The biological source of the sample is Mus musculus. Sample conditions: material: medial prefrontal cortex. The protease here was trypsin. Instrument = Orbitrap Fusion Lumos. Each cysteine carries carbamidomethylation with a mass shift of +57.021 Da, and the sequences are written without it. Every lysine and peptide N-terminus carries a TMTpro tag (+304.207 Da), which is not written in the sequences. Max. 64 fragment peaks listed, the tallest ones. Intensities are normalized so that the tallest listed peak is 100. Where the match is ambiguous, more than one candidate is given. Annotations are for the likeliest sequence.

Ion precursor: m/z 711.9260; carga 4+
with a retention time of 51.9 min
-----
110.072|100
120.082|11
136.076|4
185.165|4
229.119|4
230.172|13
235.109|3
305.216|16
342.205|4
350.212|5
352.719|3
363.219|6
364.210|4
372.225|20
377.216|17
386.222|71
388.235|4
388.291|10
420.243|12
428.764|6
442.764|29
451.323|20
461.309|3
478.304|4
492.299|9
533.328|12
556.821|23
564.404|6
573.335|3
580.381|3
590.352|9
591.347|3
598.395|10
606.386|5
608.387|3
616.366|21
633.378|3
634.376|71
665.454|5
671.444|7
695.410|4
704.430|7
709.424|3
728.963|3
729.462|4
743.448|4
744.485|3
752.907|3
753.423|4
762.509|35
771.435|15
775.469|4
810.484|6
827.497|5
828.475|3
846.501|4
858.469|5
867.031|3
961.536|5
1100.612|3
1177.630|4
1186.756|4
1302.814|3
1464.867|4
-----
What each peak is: imm H 110.072; imm F 120.082; imm Y 136.076; int(VE) 229.119; tag ion 305.216; int(LVE) 342.205; b4-H2O++ 377.216; b4++ 386.222; b1 420.243; b5++ 442.764; y1 451.323; b6++ 492.299; b2 533.328; b7++ 556.821; y2 564.404; int(FK) 580.381; a3 606.386; b3-H2O 616.366; b3 634.376; y3 665.454; y6++ 671.444; int(DFK) 695.410; y7++ 728.963; y7++ isotope 729.462; b4-H2O 753.423; y4 762.509; b4 771.435; y8++ 810.484; int(YDFK) 858.469; y9++ 867.031
Likeliest peptide: DLTHLVEIYDFKPTLK (prob. 0.99)
Modified residues: only the fixed ones | Chemical formula: C115[13C]21H217N23[15N]6O35 | Monoisotopic mass: 2843.6619 Da | Matched intensity: 75% | Bonds covered: 14 of 15 | Protein's organism: Mus musculus | Stretches of unproven order: F11-K12
Apparently also in the isolation window: QASLAADFSITQFK, charge 3, m/z 712.41; its peaks: b3 591.347; y2 598.395; b4 704.430; b5 775.469; y4 827.497; b6 846.501; b7 961.536